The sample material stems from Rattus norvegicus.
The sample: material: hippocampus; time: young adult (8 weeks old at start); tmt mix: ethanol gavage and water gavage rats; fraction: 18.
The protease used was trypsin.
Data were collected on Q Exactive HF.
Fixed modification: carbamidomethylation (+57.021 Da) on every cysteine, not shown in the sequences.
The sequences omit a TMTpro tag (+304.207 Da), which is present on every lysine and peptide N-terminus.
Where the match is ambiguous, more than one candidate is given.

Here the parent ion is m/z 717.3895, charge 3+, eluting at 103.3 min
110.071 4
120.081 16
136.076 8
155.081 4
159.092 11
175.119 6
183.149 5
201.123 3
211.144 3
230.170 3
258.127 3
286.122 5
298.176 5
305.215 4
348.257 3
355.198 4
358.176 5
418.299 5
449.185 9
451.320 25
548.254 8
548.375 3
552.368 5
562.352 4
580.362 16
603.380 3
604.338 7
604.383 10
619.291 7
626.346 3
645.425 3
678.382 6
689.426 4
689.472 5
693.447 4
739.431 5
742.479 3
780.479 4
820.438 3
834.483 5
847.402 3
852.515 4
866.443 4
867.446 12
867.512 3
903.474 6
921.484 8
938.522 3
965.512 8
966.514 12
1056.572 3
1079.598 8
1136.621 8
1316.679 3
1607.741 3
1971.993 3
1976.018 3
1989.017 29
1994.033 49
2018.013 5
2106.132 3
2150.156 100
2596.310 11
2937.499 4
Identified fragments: no assignments
Match: no reliable match
Measured neutral mass: 2149.147 Da